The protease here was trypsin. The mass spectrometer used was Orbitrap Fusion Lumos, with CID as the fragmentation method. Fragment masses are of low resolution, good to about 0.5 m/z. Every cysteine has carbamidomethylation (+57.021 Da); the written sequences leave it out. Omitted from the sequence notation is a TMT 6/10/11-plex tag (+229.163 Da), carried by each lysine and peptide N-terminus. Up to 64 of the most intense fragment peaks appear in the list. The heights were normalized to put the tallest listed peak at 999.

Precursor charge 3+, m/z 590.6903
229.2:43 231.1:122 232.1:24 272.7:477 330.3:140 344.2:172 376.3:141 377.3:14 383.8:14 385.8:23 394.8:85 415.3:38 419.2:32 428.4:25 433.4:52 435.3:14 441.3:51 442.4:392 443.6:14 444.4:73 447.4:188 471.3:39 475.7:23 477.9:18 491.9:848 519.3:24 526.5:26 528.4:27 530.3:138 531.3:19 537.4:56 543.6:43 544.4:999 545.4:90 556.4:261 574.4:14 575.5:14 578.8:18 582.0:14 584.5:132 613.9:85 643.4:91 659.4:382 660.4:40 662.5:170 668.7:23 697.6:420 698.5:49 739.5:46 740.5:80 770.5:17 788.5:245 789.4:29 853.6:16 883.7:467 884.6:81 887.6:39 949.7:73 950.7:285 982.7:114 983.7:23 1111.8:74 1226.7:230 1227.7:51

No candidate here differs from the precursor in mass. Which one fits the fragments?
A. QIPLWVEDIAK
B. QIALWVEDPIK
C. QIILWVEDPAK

Candidate C: QIILWVEDPAK. The b and y ion matches total 4 for A, 3 for B and 18 for C.

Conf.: 0.99
Peak annotations:
272.7 y3++
330.3 a1 or y4++
376.3 y1
377.3 y1 isotope
385.8 y5-H2O++
394.8 y5++
433.4 b5-H2O++
442.4 b5++
444.4 y6++
447.4 y2
471.3 b2
491.9 b6++
526.5 y3-H2O
528.4 y7-H2O++
537.4 y7++
544.4 y3
545.4 y3 isotope
556.4 a3 or b7++
584.5 b3
613.9 b8++
659.4 y4
660.4 y4 isotope
662.5 b9++
697.6 b4
698.5 b4 isotope
788.5 y5
789.4 y5 isotope
883.7 b5
884.6 b5 isotope
887.6 y6
982.7 b6
983.7 b6 isotope
1111.8 b7
1226.7 b8
1227.7 b8 isotope